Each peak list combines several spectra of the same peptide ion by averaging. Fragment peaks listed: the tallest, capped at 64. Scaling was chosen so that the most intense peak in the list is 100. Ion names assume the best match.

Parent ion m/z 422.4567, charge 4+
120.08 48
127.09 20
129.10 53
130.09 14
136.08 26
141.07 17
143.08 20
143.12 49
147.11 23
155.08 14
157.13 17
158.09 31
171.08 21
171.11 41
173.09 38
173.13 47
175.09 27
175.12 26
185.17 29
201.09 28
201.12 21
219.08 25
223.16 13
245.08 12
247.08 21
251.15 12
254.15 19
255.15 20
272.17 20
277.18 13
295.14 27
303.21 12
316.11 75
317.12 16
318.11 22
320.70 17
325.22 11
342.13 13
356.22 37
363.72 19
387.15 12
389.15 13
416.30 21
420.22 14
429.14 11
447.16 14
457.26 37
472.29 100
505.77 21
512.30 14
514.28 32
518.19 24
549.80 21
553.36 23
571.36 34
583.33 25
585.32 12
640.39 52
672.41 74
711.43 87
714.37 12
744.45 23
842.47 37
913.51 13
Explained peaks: 147.11 [y1 +K], 303.21 [y2 +R], 416.30 [y3 +L], 553.36 [y4 +H], 277.18 [y4++], 640.39 [y5 +S], 320.70 [y5++], 711.43 [y6 +A], 356.22 [y6++], 842.47 [y7 +M], 913.51 [y8 +A], 457.26 [y8++], 514.28 [y9++ +N], 549.80 [y10++ +A], 585.32 [y11++ +A], 201.09 [b2 +AE], 316.11 [b3 +D], 447.16 [b4 +M], 518.19 [b5 +A], 129.10 [y1-H2O], 130.09 [y1-NH3], 505.77 [y9-NH3++], 429.14 [b4-H2O], 173.09 [a2], 317.12 [int. NAM], 318.11 [int. DMA], 389.15 [int. DMAA]
Call: AEDMAAANAMASHLRK (confident)
PTMs: none; Formula: C68H115N23O23S2; Bonds covered: 14 of 15; Protein: Cysteine--tRNA ligase (cysS, P21888); Position in protein: 371-386

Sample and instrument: Organism(s): Escherichia coli. MS/MS fragmentation: HCD.